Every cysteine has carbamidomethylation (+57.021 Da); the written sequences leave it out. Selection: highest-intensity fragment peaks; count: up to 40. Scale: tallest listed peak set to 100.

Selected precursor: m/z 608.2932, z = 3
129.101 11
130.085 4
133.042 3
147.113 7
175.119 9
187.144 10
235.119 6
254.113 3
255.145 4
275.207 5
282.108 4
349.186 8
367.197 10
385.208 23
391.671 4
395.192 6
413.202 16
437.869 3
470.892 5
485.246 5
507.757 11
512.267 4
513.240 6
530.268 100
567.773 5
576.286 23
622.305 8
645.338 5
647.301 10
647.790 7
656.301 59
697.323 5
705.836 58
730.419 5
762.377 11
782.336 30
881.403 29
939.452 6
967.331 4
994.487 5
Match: [-17.0265]-QSTIVCHNRVDPNGSR, 0.90
Modified residues: cyclisation to pyroglutamate on the N-terminus
Formula: C73H119N27O26S
Monoisotopic mass: 1821.8540 Da
Error: +2.1 ppm
From protein: DNA damage-binding protein 1 (DDB1, Q16531)
Residues: 255-270
Taxon: Homo sapiens
Order not shown by the fragments: Q1-T3, N8-D11, P12-S15
Peak labels:
133.042 C(cam) immonium
175.119 y1
282.108 b3-H2O
385.208 a4
395.192 b4-H2O
413.202 b4
485.246 int NRVD
507.757 y9 2+
512.267 b5
513.240 y5-NH3
530.268 y5
567.773 y10-NH3 2+
576.286 y10 2+
647.301 b11 2+
647.790 y11-NH3 2+
656.301 y11 2+
697.323 y12-NH3 2+
705.836 y12 2+
762.377 y13 2+

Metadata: Species of origin: Homo sapiens. The peptides result from digestion with trypsin. Ions fragmented via HCD.